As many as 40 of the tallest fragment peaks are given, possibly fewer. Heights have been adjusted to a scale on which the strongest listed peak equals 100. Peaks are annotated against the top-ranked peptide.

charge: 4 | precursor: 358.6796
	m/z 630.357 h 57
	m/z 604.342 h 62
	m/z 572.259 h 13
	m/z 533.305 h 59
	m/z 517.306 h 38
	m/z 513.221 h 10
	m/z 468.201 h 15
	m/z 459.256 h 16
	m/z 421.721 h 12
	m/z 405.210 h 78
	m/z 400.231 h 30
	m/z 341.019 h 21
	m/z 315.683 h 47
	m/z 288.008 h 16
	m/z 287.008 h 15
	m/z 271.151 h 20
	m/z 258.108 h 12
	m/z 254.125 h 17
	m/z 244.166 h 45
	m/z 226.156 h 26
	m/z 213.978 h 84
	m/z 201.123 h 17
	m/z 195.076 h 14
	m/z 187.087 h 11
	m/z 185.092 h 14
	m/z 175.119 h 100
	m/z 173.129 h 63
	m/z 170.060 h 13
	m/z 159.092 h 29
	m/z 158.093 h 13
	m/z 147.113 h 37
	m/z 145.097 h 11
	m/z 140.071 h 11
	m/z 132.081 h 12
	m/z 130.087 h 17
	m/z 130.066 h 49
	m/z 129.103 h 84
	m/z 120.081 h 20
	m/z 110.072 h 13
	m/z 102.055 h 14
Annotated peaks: 102.055 imm(E) | 158.093 y1-NH3+ | 159.092 imm(W) | 175.119 y1+ | 254.125 b2-NH3+ | 271.151 b2+ | 315.683 y5++ | 405.210 y3+ | 421.721 y7-H2O++ | 533.305 y4+ | 572.259 b4+ | 630.357 y5+
Candidates:
  NRWDETPKTER, probability 0.99
Modifications: none
Molecular formula: C60H94N20O21
Theoretical neutral mass: 1430.6902 Da
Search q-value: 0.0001
Neutral mass: 1430.689 Da

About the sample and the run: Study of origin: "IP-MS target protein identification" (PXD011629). Experimental condition: material: SDS-PAGE gel band of immunoprecipitate; treatment: immunoprecipitation with monoclonal antibody; extract: antibody pull-down, in-gel digest. The sample was digested using trypsin. Dissociation method: HCD.